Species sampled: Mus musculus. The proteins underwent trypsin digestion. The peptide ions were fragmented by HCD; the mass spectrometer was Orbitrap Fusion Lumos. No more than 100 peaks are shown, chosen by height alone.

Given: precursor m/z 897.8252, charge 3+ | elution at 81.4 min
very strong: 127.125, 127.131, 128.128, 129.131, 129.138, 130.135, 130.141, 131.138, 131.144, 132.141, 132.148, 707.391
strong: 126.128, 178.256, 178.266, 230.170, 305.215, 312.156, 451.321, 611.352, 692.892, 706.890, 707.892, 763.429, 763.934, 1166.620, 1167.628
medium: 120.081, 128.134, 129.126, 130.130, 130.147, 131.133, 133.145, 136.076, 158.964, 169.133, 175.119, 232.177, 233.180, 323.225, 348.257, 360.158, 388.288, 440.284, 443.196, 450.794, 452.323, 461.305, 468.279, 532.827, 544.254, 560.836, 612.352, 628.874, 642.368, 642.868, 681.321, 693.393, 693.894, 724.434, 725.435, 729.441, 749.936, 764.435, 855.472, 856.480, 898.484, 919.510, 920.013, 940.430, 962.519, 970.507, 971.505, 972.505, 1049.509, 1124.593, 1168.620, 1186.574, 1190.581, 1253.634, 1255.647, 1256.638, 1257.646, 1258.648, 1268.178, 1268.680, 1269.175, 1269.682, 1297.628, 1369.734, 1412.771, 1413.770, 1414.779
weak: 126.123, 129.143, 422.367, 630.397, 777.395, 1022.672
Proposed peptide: [TMTpro]-YK[TMTpro]YGYEIPVDMLC[Carbamidomethyl]K[TMTpro]
Reliability: 90%
Modifications: a TMTpro tag on the N-terminus, a TMTpro tag on K2, carbamidomethylation on C13 and a TMTpro tag on K14
Calculated mass: 2690.4634 Da
Mass error: -3.6 ppm
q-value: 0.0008
Protein match: Proteasome subunit alpha type-6 (Psma6, Q9QUM9)
Protein positions: 103-116
Taxon: Mus musculus
Order taken from the database: Y3-G4, P8-V9
Assignments: {"451.321": "y1", "611.352": "y2", "724.434": "y3", "855.472": "y4", "970.507": "y5", "1166.620": "y7", "468.279": "b1", "450.794": "b2^2", "560.836": "b4^2", "642.368": "b5^2", "1412.771": "b6", "706.890": "b6^2", "763.429": "b7^2", "440.284": "a1", "312.156": "internal-PVD", "360.158": "internal-DML", "443.196": "internal-PVDM", "136.076": "immonium Y", "305.215": "tag ion", "126.123": "reporter", "126.128": "reporter", "127.125": "reporter", "127.131": "reporter", "128.128": "reporter", "128.134": "reporter", "129.126": "reporter", "129.131": "reporter", "129.138": "reporter", "129.143": "reporter", "130.130": "reporter", "130.135": "reporter", "130.141": "reporter", "130.147": "reporter", "131.133": "reporter", "131.138": "reporter", "131.144": "reporter", "132.141": "reporter", "132.148": "reporter", "133.145": "reporter", "452.323": "y1+i", "612.352": "y2+i", "642.868": "b5^2+i", "707.391": "b6^2+i", "707.892": "b6^2+2i", "725.435": "y3+i", "763.934": "b7^2+i", "764.435": "b7^2+2i", "856.480": "y4+i", "1167.628": "y7+i", "1413.770": "b6+i", "1414.779": "b6+2i"}